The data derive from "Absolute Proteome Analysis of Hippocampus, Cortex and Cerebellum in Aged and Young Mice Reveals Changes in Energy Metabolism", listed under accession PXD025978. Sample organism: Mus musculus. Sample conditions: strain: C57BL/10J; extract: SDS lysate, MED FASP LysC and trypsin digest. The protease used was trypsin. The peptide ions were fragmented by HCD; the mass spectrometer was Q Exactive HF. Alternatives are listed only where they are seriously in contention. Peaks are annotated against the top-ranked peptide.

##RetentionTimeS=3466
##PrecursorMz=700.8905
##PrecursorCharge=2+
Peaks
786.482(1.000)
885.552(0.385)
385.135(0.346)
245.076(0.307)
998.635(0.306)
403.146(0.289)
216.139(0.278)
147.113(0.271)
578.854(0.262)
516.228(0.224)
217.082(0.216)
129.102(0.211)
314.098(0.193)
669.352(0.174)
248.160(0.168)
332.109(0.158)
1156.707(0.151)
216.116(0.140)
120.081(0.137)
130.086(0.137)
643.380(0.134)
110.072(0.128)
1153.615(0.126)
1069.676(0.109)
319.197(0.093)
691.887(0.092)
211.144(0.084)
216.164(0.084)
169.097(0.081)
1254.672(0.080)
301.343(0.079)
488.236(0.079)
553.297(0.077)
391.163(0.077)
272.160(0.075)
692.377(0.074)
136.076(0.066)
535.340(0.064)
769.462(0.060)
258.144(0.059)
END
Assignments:
m/z 786.482: y7
m/z 885.552: y8
m/z 385.135: b4-H2O
m/z 245.076: b2
m/z 998.635: y9
m/z 403.146: b4
m/z 147.113: y1
m/z 578.854: y11++
m/z 516.228: b5
m/z 217.082: a2
m/z 129.102: y1-H2O
m/z 314.098: b3-H2O
m/z 248.160: y2
m/z 332.109: b3
m/z 1156.707: y11
m/z 130.086: y1-NH3
m/z 643.380: y12++
m/z 1153.615: b11
m/z 1069.676: y10
m/z 319.197: y3
m/z 691.887: p-H2O++
m/z 1254.672: b12
m/z 488.236: a5
m/z 272.160: int SAL
m/z 692.377: p-NH3++
m/z 535.340: y10++
m/z 769.462: y7-NH3
Sequence: DESALVPRTLATK, probability 99%
Chemical formula: C60H105N17O21 | Calculated mass: 1399.7671 Da | Share of listed intensity explained: 79% | Bonds covered: 9 of 12 | Protein: Disks large-associated protein 1 (Dlgap1, Q9D415) | Precursor neutral mass: 1399.766 Da